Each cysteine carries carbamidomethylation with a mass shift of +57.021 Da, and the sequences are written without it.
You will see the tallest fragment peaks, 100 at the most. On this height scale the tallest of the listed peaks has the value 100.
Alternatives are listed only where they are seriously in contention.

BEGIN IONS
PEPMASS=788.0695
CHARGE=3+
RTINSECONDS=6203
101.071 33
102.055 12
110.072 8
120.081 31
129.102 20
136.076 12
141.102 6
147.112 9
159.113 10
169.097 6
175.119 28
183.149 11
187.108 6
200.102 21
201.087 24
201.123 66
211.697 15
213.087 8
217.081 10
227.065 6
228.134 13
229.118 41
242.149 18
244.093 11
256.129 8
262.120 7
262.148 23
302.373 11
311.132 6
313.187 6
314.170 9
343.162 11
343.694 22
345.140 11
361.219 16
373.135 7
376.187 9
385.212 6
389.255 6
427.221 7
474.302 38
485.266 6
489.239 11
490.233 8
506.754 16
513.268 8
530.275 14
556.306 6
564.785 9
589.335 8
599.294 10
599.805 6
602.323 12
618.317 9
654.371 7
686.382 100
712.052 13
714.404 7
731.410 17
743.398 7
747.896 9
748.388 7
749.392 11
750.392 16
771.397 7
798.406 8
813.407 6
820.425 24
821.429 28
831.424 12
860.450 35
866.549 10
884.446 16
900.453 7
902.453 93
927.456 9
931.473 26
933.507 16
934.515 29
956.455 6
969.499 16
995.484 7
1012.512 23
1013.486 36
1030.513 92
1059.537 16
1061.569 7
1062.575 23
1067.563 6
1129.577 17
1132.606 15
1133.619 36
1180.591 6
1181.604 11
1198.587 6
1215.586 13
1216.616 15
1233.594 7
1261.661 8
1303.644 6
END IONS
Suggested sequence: DLFNKLEAQSSVQDTPDIVSR
Reliability: very high
Also possible: -
Modifications: none
Chemical formula: C101H164N28O37
Monoisotopic mass: 2361.1812 Da
Intensity explained: 64%
Cleavages seen: 18 of 20
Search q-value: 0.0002
Order not shown by the fragments: D1-L2, D14-T15
Assigned peaks: y1 at 175.119; y2 at 262.148; y3 at 361.219; y4 at 474.302; y5 at 589.335; y6 at 686.382; y6^2 at 343.694; y8 at 902.453; y9 at 1030.513; y10 at 1129.577; y11 at 1216.616; y12 at 1303.644; b2 at 229.118; b3 at 376.187; b4 at 490.233; b5 at 618.317; b6 at 731.410; b7 at 860.450; b8 at 931.473; b9 at 1059.537; b9^2 at 530.275; b11 at 1233.594; y7-H2O^2 at 385.212; y8-H2O at 884.446; y9-H2O at 1012.512; y9-NH3 at 1013.486; y9-H2O^2 at 506.754; y11-H2O at 1198.587; y11-H2O^2 at 599.805; b10-H2O^2 at 564.785; b11-H2O at 1215.586; a2 at 201.123; prec^2 at 1181.604; SV-CO internal at 159.113; SV-H2O internal at 169.097; SV internal at 187.108; AQ internal at 200.102; PD internal at 213.087; DT internal at 217.081; VQ internal at 228.134; QD internal at 244.093; FN internal at 262.120; VQD internal at 343.162; QDT internal at 345.140; TPDI internal at 427.221; NKLE internal at 485.266; immonium Q at 101.071; immonium E at 102.055; immonium F at 120.081
Probable second peptide in the scan: AELQAQIAFLQGER, 2+, precursor 787.42. Ions: b2 at 201.087; b3 at 314.170; y4 at 489.239; b5 at 513.268; y5 at 602.323; y6 at 749.392; y7 at 820.425; y8 at 933.507; y9 at 1061.569; y10 at 1132.606

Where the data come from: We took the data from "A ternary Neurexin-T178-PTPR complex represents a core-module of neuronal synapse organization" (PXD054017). The study covers Mus musculus and Rattus norvegicus. Experimental condition: material: brain membrane fraction; treatment: none (input membranes); method: Q Exactive HF-X, HCD top25. The digesting enzyme was trypsin. The technique used to fragment the peptides was HCD.